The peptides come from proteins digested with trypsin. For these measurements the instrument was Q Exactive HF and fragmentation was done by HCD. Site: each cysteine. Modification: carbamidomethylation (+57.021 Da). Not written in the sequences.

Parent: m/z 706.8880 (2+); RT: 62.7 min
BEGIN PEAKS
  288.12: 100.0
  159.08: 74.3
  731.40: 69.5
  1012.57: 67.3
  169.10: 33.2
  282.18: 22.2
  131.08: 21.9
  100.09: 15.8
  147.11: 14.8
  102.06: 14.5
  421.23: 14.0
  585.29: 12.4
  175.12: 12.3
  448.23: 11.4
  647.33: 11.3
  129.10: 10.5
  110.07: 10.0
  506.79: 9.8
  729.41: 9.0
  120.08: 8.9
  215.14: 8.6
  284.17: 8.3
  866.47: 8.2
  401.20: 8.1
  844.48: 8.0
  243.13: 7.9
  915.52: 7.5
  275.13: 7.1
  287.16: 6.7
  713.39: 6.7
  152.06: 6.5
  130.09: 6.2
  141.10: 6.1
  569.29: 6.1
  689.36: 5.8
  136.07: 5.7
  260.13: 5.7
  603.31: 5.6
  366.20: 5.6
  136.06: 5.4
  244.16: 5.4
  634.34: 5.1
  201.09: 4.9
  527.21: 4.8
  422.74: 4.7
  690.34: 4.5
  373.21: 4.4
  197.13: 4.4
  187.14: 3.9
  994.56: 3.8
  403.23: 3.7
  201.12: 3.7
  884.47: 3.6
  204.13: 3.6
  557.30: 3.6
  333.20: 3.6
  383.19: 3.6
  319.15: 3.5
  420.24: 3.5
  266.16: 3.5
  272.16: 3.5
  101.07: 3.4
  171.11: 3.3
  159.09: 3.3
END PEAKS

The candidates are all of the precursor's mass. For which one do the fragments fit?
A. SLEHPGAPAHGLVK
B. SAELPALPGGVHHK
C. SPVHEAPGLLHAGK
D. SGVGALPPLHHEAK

Answer: B (SAELPALPGGVHHK).

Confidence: 99%
Explained peaks:
102.06,imm E
110.07,imm H
129.10,y1-H2O
130.09,y1-NH3
131.08,a2
141.10,internal PA-CO
147.11,y1
159.08,b2
169.10,internal PA
201.09,internal AE
215.14,internal EL-CO
243.13,internal EL
260.13,a3
266.16,y2-H2O
275.13,internal HH
282.18,internal LPA
284.17,y2
288.12,b3
366.20,y7(2+)
373.21,a4
383.19,b4-H2O
401.20,b4
421.23,y3
422.74,y8(2+)
448.23,internal PGGVH
506.79,y10(2+)
569.29,b6
585.29,internal PGGVHH
634.34,y6
731.40,y7
844.48,y8
915.52,y9
1012.57,y10